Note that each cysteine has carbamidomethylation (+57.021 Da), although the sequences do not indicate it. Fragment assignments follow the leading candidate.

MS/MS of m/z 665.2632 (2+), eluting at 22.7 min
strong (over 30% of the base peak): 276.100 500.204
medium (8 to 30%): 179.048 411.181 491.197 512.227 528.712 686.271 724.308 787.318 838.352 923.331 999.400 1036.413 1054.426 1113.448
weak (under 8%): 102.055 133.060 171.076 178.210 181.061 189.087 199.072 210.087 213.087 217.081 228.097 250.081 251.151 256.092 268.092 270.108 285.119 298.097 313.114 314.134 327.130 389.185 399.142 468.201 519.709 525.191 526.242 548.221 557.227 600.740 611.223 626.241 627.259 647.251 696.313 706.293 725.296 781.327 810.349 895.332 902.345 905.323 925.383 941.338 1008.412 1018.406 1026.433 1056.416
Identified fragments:
179.048  y1 +C
276.100  y2 +P
389.185  y3 +L
526.242  y4 +H
686.271  y5 +C
787.318  y6 +T
902.345  y7 +D
999.400  y8 +P
500.204  y8++
1056.416  y9 +G
528.712  y9++
1113.448  y10 +G
557.227  y10++
600.740  y11++ +S
217.081  b2 +ES
941.338  b9
1054.426  b10 +L
491.197  y8-H2O++
519.709  y9-H2O++
548.221  y10-H2O++
199.072  b2-H2O
256.092  b3-H2O
313.114  b4-H2O
525.191  b6-H2O
626.241  b7-H2O
923.331  b9-H2O
1036.413  b10-H2O
102.055  a1
189.087  a2
1026.433  a10
213.087  internal-PD
251.151  internal-HL
270.108  internal-GPD
298.097  internal-CH
314.134  internal-PDT
327.130  internal-GGPD
399.142  internal-TCH
411.181  internal-CHL
512.227  internal-TCHL
611.223  internal-PDTCH
724.308  internal-PDTCHL
Match: ESGGPDTCHLPC
Est. probability: 99%
Other candidates: -
Molecular formula: C52H80N16O21S2; Calculated mass: 1328.5125 Da; Matched intensity: 82%; Bonds covered: 11 of 11; Precursor neutral mass: 1328.512 Da; Specificity: one end was not made by the enzyme; Residues the ladder does not order: none

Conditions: Synthetic tryptic peptides representing human proteins were made in pools of about 1,000 peptides and measured by LC-MS/MS. Runs differ by peptide pool and by fragmentation method (HCD, CID, ETD, EThCD), to build a spectral library for deep-learning spectrum prediction. Sample conditions: run type: standard; material: synthetic tryptic peptide pool. These are HCD spectra acquired on Orbitrap Fusion ETD. Material: synthetic peptides.